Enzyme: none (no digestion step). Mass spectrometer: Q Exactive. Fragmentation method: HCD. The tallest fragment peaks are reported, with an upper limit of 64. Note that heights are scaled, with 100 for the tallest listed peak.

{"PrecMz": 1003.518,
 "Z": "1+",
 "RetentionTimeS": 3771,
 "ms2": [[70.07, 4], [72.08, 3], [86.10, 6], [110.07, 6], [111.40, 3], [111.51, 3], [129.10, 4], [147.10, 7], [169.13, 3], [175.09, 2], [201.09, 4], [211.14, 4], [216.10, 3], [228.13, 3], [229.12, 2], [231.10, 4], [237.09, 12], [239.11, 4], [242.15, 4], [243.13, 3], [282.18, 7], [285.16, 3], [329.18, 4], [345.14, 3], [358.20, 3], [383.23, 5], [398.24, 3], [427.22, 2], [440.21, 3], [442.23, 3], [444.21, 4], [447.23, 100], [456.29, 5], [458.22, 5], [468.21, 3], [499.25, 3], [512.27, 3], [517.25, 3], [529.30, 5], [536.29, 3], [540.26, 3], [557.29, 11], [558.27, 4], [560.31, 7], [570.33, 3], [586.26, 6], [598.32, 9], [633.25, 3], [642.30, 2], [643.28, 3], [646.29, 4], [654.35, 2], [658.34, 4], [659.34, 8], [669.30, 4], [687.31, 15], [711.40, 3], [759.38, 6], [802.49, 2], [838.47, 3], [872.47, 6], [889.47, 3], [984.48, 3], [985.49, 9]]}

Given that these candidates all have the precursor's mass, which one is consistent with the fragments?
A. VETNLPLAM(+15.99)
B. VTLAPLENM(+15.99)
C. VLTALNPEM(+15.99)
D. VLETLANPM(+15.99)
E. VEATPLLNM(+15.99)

A: VETNLPLAM(+15.99). Series b and y, matched ions: 8 for A, 1 for B, 1 for C, 1 for D and 2 for E.

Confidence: near certain, 99%
Labelled peaks:
* 70.07 = immonium P
* 72.08 = immonium V
* 86.10 = immonium L/I
* 211.14 = int. LP
* 216.10 = int. TN
* 228.13 = int. NL
* 229.12 = b2
* 231.10 = int. ET
* 237.09 = y2
* 282.18 = int. PLA
* 329.18 = int. TNL
* 345.14 = int. ETN
* 383.23 = y4-CH4SO
* 444.21 = b4
* 447.23 = y4
* 458.22 = int. ETNL
* 529.30 = a5
* 540.26 = b5-NH3
* 557.29 = b5
* 560.31 = y5
* 654.35 = b6
* 711.40 = y7-CH4SO
* 838.47 = b8